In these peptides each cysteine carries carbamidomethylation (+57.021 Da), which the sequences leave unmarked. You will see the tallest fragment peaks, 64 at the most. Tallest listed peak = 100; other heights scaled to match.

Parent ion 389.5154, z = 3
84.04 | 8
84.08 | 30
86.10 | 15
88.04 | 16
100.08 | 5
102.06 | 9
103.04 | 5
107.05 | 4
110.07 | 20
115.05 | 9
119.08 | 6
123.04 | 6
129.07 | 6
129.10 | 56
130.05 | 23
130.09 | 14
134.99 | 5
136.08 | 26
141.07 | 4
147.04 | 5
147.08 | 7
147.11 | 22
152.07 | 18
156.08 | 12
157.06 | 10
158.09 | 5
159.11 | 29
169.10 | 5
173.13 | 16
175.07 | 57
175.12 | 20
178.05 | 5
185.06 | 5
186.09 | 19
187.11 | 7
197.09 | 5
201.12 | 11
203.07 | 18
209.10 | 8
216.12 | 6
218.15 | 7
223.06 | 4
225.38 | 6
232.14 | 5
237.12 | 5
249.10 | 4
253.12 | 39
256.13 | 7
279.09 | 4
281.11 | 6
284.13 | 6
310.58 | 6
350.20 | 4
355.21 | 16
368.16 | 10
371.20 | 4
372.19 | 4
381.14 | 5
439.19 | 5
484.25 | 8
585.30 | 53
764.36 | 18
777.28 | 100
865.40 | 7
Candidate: no peptide assigned
Precursor neutral mass: 1165.524 Da

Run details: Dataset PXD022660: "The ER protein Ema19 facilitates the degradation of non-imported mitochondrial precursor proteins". Organisms in this study: Chlamydomonas reinhardtii and Saccharomyces cerevisiae. The sample: material: cell lysate; medium: full medium with 2% glucose; extract: GFP-Trap co-immunoprecipitation, on-bead tryptic digest. Digestion of the proteins employed trypsin. Source instrument: Q Exactive HF. The software merged each recognised isotope cluster into one peak at charge 1.